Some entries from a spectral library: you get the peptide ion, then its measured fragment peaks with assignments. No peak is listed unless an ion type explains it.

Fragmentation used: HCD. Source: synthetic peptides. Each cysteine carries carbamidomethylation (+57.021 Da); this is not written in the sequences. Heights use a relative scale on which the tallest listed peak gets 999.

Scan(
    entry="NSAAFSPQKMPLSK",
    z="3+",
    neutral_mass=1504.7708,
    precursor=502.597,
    mz=[120.08, 129.10, 147.11, 173.13, 174.09, 201.12, 202.08, 255.11, 256.09, 273.12, 444.28, 464.77, 496.59, 496.93, 508.28, 581.82, 617.34, 652.85, 687.37, 696.37],
    int=[58, 68, 45, 46, 162, 75, 280, 36, 52, 99, 63, 100, 831, 999, 178, 340, 822, 970, 62, 258],
    ion=["immonium F", "y1-H2O", "y1", "int. LS-CO", "a2", "int. LS", "b2", "b3-H2O", "b3-NH3", "b3", "y4", "y8²⁺", "precursor-H2O³⁺", "precursor-NH3³⁺", "y9²⁺", "y10²⁺", "y11²⁺", "y12²⁺", "y13-H2O²⁺", "y13²⁺"]
)
Confidence in the match: 0.99

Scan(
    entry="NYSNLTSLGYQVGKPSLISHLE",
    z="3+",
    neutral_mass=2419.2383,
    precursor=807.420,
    mz=[110.07, 136.08, 186.12, 200.14, 201.12, 202.08, 221.09, 225.10, 228.13, 250.12, 251.15, 258.14, 261.09, 261.14, 278.11, 292.13, 298.18, 315.17, 338.18, 347.14, 349.15, 365.15, 398.20, 411.26, 461.18, 467.23, 485.23, 592.27, 598.31, 635.35, 764.41, 895.49, 1023.58, 1080.60, 1179.68, 1527.82],
    int=[302, 608, 96, 84, 84, 195, 57, 155, 101, 999, 98, 49, 188, 56, 368, 98, 66, 109, 136, 144, 128, 106, 225, 60, 50, 51, 241, 52, 82, 99, 55, 335, 47, 181, 94, 62],
    ion=["immonium H", "immonium Y", "int. GK", "int. NL-CO", "int. SL", "int. SN", "int. GY", "int. SH", "int. NL", "a2", "int. HL", "int. SLG", "b2-NH3", "y2", "b2", "int. YQ", "int. PSL", "int. SNL", "int. ISH", "b3-H2O", "int. GYQ", "b3", "y3", "int. PSLI", "b4-H2O", "y4-H2O", "y4", "b5", "y5", "int. PSLISH", "y14²⁺", "y8", "y9", "y10", "y11", "y14"]
)
Confidence in the match: 0.99

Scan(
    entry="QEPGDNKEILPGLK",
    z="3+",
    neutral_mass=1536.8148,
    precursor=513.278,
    mz=[129.10, 147.11, 207.64, 230.11, 240.10, 241.08, 258.11, 268.17, 270.11, 384.15, 414.27, 427.58, 440.69, 449.29, 497.24, 497.80, 506.31, 507.28, 509.20, 527.21, 527.35, 563.83, 592.34, 631.86, 632.35, 640.44, 640.86, 687.36, 696.38, 705.38, 769.48, 881.36, 994.45],
    int=[36, 24, 19, 102, 62, 101, 124, 10, 42, 11, 203, 598, 40, 18, 14, 18, 228, 957, 78, 11, 78, 16, 80, 23, 47, 102, 999, 12, 24, 14, 95, 35, 27],
    ion=["y1-H2O", "y1", "y4²⁺", "a2", "b2-H2O", "b2-NH3", "b2", "int. LPG", "int. PGD", "int. PGDN", "y4", "y12³⁺", "b8-H2O²⁺", "y8²⁺", "b9-H2O²⁺", "y9-NH3²⁺", "y9²⁺", "precursor-H2O³⁺", "b5-H2O", "b5", "y5", "y10²⁺", "y11²⁺", "y12-H2O²⁺", "y12-NH3²⁺", "y6", "y12²⁺", "b13-H2O²⁺", "y13-H2O²⁺", "y13²⁺", "y7", "b8-NH3", "b9-NH3"]
)
Confidence in the match: 0.99